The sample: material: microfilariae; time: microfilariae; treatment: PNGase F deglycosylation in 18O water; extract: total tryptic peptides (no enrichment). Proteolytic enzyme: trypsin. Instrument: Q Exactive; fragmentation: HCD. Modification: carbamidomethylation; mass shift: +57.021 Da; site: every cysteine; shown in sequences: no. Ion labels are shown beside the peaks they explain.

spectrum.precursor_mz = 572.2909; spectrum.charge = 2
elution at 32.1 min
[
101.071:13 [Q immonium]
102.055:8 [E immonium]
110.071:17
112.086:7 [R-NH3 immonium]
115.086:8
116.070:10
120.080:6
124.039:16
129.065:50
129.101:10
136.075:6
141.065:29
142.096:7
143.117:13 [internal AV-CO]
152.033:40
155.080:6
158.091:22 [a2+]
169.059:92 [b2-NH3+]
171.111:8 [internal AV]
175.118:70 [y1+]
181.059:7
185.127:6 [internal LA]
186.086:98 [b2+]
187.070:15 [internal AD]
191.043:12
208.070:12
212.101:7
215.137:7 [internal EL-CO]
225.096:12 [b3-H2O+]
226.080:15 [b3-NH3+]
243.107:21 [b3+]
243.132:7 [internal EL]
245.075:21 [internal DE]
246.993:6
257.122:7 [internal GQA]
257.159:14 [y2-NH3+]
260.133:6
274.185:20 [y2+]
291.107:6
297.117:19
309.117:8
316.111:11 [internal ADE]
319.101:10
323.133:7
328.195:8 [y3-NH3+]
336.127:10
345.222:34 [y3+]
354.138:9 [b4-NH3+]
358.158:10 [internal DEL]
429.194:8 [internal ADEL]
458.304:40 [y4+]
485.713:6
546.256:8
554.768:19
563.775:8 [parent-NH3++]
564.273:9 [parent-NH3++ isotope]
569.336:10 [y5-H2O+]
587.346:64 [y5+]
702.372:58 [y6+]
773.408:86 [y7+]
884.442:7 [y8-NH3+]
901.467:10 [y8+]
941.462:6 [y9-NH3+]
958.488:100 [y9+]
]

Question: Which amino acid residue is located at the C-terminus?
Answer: R, arginine.

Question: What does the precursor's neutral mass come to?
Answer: 1142.567 Da = 2 × (m/z − 1.00728).

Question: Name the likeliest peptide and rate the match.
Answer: {"GQGQADELAVR": 0.99}

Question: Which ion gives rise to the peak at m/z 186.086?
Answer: You are looking at b2+ at m/z 186.086, which corresponds to the first 2 residues (GQ), charge 1+.

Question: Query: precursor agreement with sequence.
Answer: Calculated m/z: 572.2913; error: -0.7 ppm.

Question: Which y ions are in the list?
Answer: y1, y2, y3, y4, y5, y6, y7, y8 and y9.

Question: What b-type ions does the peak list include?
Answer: b2 and b3.